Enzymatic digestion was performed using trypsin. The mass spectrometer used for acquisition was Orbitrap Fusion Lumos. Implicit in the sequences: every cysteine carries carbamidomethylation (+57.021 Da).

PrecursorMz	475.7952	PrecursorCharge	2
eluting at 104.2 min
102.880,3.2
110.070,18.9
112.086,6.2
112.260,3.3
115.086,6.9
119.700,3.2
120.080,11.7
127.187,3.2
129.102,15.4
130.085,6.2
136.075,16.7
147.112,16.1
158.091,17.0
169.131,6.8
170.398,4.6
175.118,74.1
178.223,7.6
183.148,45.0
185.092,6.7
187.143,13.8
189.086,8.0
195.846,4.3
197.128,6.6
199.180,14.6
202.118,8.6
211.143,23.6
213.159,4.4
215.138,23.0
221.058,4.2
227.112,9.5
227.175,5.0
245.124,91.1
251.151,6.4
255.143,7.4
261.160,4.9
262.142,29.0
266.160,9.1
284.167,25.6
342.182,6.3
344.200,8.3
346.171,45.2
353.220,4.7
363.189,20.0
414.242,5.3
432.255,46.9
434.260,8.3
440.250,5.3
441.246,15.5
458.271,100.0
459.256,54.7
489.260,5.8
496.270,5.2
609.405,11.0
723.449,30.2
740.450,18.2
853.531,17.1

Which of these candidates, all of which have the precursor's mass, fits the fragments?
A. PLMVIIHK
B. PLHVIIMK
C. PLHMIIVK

Candidate A, PLMVIIHK. Matched fragment ions of the b and y series: 8 for A, 4 for B and 4 for C.

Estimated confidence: 99%
Annotated peaks:
* 110.070 = imm. H
* 129.102 = y1-H2O
* 130.085 = y1-NH3
* 147.112 = y1
* 183.148 = a2
* 211.143 = b2
* 266.160 = y2-H2O
* 284.167 = y2
* 342.182 = b3
* 344.200 = LMV internal
* 441.246 = b4
* 609.405 = y5
* 740.450 = y6
* 853.531 = y7